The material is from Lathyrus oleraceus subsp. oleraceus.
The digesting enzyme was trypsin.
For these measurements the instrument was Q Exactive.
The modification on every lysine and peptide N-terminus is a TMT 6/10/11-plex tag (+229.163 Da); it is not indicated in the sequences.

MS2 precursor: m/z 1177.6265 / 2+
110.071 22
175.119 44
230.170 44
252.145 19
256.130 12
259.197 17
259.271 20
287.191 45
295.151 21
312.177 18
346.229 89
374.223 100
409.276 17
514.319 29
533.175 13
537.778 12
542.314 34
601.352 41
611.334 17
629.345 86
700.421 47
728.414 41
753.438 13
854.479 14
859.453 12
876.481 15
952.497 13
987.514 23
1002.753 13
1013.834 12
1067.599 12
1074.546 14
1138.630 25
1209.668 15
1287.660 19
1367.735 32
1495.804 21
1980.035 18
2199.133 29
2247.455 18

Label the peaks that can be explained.
175.12 -> y1 +R; 312.18 -> y2 +H; 753.44 -> y7; 854.48 -> y8 +T; 1067.60 -> y10 +VN; 1138.63 -> y11 +A; 1209.67 -> y12 +A; 1367.74 -> y14 +SA; 1495.80 -> y15 +Q; 287.19 -> b1 +G; 374.22 -> b2 +S; 542.31 -> b4 +PA; 629.35 -> b5 +S; 728.41 -> b6 +V; 859.45 -> b7 +M; 987.51 -> b8 +Q; 1074.55 -> b9 +S; 1287.66 -> b12 +AAA; 295.15 -> y2-NH3; 611.33 -> b5-H2O; 259.20 -> a1; 346.23 -> a2; 514.32 -> a4; 601.35 -> a5; 700.42 -> a6; 256.13 -> internal SPA; 110.07 -> immonium H; 230.17 -> cleaved tag

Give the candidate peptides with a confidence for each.
1. GSPASVMQSAAAVNTATGLVHR 99%